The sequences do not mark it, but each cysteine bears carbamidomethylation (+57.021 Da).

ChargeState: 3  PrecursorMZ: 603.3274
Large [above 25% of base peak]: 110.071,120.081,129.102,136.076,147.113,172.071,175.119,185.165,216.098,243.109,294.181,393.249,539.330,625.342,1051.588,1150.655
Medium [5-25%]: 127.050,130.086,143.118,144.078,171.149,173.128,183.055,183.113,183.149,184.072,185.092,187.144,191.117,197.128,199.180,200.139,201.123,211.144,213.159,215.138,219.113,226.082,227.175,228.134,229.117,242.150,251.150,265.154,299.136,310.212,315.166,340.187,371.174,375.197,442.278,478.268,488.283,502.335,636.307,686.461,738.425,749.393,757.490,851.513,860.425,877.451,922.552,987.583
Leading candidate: NGATSQVVEALIHINNK (confidence 0.99)
Calculated monoisotopic mass: 1806.9588 Da
Neutral mass: 1806.960 Da
Annotation:
Imm-H: 110.071
y1-H2O: 129.102
y1-NH3: 130.086
a2: 144.078
y1: 147.113
b2: 172.071
b3-NH3: 226.082
b3: 243.109
SQV internal: 315.166
y3: 375.197
y4: 488.283
y5: 625.342
y6: 738.425
y7: 851.513
y8: 922.552
y9: 1051.588
y10: 1150.655

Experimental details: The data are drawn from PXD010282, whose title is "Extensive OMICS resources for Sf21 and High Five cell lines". The study covers Spodoptera frugiperda and Trichoplusia ni. The sample was digested using trypsin. The peak lists were processed by MaxQuant, which moves fragments of known charge to their 1+ m/z.